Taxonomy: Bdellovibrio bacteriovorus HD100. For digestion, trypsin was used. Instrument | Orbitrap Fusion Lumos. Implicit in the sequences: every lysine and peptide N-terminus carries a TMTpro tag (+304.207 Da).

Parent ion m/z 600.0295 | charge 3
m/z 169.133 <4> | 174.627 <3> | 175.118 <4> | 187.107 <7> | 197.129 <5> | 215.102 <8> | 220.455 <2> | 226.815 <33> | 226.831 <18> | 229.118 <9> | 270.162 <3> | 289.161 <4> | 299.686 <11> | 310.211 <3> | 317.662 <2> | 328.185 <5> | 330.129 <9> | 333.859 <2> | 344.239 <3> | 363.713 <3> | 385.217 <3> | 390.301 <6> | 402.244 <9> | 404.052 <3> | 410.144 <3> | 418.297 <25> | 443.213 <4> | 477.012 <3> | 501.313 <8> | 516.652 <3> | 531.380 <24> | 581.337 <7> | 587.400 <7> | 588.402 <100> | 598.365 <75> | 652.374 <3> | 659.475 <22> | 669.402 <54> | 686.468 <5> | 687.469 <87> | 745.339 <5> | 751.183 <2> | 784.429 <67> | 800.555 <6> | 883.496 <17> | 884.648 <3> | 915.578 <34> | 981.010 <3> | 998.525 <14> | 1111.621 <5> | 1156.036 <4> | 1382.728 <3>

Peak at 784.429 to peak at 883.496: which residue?
A residue mass of 99.068, that of valine (V), matches the observed gap of 99.067.

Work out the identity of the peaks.
175.118  y(1) +R
289.161  y(2) +N
402.244  y(3) +L
501.313  y(4) +V
598.365  y(5) +P
299.686  y(5) 2+
669.402  y(6) +A
784.429  y(7) +D
883.496  y(8) +V
998.525  y(9) +D
418.297  b(1) +L
531.380  b(2) +L
588.402  b(3) +G
687.469  b(4) +V
800.555  b(5) +L
915.578  b(6) +D
385.217  y(3)-NH3
581.337  y(5)-NH3
652.374  y(6)-NH3
390.301  a(1)
659.475  a(4)
169.133  internal-PV-CO
187.107  internal-DV-CO
197.129  internal-PV
215.102  internal-DV
229.118  internal-LD
310.211  internal-PVL
328.185  internal-VLD
330.129  internal-DVD
443.213  internal-LDVD

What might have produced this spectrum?
LLGVLDVDAPVLNR, very strong

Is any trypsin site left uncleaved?
Missed sites: 0.

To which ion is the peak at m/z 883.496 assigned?
The signal at m/z 883.496 corresponds to y(8), namely the last 8 residues (VDAPVLNR), charge 1+.

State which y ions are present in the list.
y1, y2, y3, y4, y5, y6, y7, y8 and y9.

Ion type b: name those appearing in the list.
b1, b2, b3, b4, b5 and b6.